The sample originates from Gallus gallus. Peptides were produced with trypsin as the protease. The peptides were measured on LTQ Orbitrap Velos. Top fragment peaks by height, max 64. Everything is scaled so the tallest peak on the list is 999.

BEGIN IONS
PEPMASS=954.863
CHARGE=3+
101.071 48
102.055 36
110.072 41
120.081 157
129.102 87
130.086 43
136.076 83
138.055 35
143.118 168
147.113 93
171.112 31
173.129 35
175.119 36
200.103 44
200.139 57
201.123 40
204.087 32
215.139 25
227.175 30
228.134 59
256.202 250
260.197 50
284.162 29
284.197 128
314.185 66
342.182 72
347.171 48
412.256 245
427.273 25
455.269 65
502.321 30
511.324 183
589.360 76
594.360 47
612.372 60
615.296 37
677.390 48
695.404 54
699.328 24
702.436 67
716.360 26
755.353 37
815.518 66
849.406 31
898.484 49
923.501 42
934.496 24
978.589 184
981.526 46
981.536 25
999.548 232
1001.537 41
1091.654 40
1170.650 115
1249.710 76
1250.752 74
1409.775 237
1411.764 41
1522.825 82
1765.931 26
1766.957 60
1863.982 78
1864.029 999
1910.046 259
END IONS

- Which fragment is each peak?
  imm. Q (101.071) | imm. E (102.055) | imm. F (120.081) | y(1)-H2O (129.102) | y(1)-NH3 (130.086) | imm. Y (136.076) | a(1) (143.118) | y(1) (147.113) | b(1) (171.112) | internal VT-CO (173.129) | internal QV-CO (200.139) | internal VT (201.123) | internal TL (215.139) | internal LL (227.175) | internal QV (228.134) | a(2) (256.202) | y(2) (260.197) | b(2) (284.197) | internal PPF (342.182) | b(3) (412.256) | y(4) (502.321) | b(4) (511.324) | y(5) (589.360) | b(5)-H2O (594.360) | b(5) (612.372) | internal PPFIC[+57.0215] (615.296) | b(6)-H2O (695.404) | y(6) (702.436) | y(7) (815.518) | y(16)-H2O^2 (923.501) | y(8) (978.589) | b(9)-H2O (981.536) | b(9) (999.548) | y(9) (1091.654) | y(12) (1409.775) | y(15) (1766.957) | y(16) (1864.029)

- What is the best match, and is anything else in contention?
  [+57.0215]-LLQVTTGQTPPFIC[+57.0215]GTLYLLSELLK
Match confidence: 85%

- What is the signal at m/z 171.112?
  m/z 171.112 is due to b(1), that is, the first residue (L), charge 1+.